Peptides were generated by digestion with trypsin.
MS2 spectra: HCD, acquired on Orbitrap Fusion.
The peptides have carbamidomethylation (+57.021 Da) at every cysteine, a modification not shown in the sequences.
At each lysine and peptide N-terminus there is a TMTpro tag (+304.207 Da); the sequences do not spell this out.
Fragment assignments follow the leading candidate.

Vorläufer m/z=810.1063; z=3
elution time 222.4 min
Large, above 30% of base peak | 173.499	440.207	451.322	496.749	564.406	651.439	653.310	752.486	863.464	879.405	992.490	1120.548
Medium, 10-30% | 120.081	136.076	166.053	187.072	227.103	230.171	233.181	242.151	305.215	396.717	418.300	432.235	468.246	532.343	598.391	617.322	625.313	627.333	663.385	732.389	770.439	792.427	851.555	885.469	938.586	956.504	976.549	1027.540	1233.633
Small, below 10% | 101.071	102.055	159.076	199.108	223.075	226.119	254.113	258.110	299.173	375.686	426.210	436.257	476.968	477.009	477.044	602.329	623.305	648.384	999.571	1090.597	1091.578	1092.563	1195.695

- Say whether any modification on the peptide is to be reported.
  Nope.

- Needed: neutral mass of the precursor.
  2427.297 Da, calculated as (m/z − 1.00728) × 3.

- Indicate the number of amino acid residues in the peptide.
  A total of 17 residues.

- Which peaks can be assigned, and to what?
  451.32 y1+ +K, 564.41 y2+ +L, 651.44 y3+ +S, 752.49 y4+ +T, 851.56 y5+ +V, 938.59 y6+ +S, 1195.70 y9+ +GEA, 436.26 b1+ +M, 653.31 b3+ +GC, 879.41 b5+ +PE, 992.49 b6+ +L, 1120.55 b7+ +Q, 1233.63 b8+ +I, 625.31 a3+, 159.08 int. AS, 187.07 int. GE, 199.11 int. PE-CO, 227.10 int. PE, 242.15 int. LQ, 258.11 int. GEA, 299.17 int. QIG, 468.25 int. PELQ, 101.07 imm(Q), 102.06 imm(E), 305.22 tag ion

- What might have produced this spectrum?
  * MGCPELQIGEASVTSLK [0.99]

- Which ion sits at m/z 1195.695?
  What appears at m/z 1195.695 is y9+, namely the last 9 residues (GEASVTSLK), charge 1+.

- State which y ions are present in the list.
  y1, y2, y3, y4, y5, y6 and y9.

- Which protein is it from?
  Transmembrane protein 209 (Tmem209, Q8BRG8), residues 365 to 381.